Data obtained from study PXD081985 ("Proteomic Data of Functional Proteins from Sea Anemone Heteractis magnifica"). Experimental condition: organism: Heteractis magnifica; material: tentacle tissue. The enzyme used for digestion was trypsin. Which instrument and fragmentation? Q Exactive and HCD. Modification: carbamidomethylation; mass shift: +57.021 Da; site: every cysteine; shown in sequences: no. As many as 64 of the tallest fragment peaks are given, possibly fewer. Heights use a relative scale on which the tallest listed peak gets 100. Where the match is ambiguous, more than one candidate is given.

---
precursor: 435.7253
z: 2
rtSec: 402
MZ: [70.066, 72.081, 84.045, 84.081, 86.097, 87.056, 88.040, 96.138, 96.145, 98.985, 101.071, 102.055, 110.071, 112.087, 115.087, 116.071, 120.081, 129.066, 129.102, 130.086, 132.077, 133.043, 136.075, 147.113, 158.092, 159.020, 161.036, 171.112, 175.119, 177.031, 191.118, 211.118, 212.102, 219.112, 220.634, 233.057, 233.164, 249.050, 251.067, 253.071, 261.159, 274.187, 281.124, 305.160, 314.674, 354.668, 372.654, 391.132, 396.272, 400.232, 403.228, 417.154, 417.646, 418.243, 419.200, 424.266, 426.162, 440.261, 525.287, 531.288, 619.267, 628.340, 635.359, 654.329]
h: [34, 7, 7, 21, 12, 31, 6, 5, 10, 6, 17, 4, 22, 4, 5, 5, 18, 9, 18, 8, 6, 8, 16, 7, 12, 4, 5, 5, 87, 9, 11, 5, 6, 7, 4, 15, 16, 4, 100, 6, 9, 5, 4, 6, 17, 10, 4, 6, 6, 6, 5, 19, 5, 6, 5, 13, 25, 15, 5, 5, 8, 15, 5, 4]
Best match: GANPQEVR, 99%
Modifications: none
Matched intensity: 33%
Cleavages seen: 6 of 7
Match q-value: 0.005
Observed mass: 869.436 Da
Order taken from the database: G1-A2
Annotated peaks:
immonium P: 70.07
immonium V: 72.08
immonium E-H2O: 84.05
immonium N: 87.06
a2: 101.07
immonium E: 102.06
immonium R-NH3: 112.09
b2: 129.07
y1-NH3: 158.09
y1: 175.12
y2: 274.19
y5++: 314.67
y3: 403.23
y4: 531.29
y5: 628.34